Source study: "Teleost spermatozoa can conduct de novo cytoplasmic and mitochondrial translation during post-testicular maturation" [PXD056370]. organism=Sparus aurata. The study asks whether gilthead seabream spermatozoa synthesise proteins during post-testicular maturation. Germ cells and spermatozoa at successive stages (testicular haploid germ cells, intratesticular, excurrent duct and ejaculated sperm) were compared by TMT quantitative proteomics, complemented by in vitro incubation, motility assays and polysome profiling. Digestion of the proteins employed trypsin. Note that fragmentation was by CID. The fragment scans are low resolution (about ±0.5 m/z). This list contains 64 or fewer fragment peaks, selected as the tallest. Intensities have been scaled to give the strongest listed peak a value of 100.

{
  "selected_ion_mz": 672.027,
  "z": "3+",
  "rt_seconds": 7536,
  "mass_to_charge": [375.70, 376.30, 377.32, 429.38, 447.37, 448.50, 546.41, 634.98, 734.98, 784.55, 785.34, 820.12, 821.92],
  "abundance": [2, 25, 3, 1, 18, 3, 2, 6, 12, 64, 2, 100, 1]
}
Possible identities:
  [TMT6plex]-FASC[Carbamidomethyl]PDTFIAEVAK[TMT6plex]: very likely, 90%
Mods: a TMT 6/10/11-plex tag on the N-terminus, carbamidomethylation on C4 and a TMT 6/10/11-plex tag on K14
Explained intensity: 71%
Protein: Cilia- and flagella-associated protein 206 (CFAP206, A0A671U0W5)
Annotated peaks: 376.30 (y1); 377.32 (b1); 447.37 (y2); 448.50 (y2 13C); 546.41 (y3); 634.98 (b9^2); 734.98 (b11^2); 820.12 (b13^2)